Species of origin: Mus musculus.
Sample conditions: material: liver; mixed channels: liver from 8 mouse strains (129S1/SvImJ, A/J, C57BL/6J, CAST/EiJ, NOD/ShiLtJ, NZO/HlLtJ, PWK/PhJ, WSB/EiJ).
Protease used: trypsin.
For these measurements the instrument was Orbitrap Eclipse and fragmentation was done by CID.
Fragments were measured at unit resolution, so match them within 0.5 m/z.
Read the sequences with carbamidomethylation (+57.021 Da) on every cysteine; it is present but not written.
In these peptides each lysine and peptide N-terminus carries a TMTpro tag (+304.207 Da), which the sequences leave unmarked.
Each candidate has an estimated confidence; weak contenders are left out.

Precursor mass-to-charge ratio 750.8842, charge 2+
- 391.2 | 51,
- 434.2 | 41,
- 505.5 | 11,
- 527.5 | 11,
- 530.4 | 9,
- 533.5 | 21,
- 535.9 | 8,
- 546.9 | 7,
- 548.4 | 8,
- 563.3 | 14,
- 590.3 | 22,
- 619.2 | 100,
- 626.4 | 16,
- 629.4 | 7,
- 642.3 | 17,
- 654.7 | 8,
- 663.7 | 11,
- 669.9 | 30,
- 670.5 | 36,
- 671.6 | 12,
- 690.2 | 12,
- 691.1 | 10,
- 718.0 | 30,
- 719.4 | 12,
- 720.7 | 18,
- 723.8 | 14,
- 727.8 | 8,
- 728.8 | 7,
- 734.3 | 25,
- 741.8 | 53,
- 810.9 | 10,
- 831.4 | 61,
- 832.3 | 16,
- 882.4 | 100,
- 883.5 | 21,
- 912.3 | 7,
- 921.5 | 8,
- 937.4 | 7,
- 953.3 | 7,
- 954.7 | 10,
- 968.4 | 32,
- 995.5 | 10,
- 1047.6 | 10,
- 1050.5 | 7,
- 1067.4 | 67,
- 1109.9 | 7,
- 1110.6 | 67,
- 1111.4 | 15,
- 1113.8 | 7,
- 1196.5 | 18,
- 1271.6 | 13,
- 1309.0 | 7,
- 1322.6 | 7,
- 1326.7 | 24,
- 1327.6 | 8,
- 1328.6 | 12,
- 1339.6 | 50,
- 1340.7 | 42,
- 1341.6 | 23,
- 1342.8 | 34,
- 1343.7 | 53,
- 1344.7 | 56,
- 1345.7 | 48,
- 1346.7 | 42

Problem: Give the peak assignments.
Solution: 619.2 is y5 | 882.4 is b5 | 1110.6 is b7 | 1067.4 is y9 | 831.4 is y7 | 741.8 is p-H2O^2 | 391.2 is y3 | 434.2 is b1 | 670.5 is b3 | 968.4 is y8 | 734.3 is y6 | 1326.7 is b9 | 533.5 is b2 | 883.5 is b5 isotope | 642.3 is a3 | 832.3 is y7 isotope | 671.6 is b3 isotope | 505.5 is a2 | 995.5 is b6 | 1327.6 is b9 isotope | 1050.5 is y9-NH3

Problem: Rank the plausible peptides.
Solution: EVHPDIDSER (confidence 0.99)

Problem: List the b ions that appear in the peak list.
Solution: b1, b2, b3, b5, b6, b7 and b9.

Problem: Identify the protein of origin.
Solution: Peroxisomal acyl-coenzyme A oxidase 2 (Acox2, Q9QXD1), residues 17 to 26.

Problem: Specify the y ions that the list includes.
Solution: y3, y5, y6, y7, y8 and y9.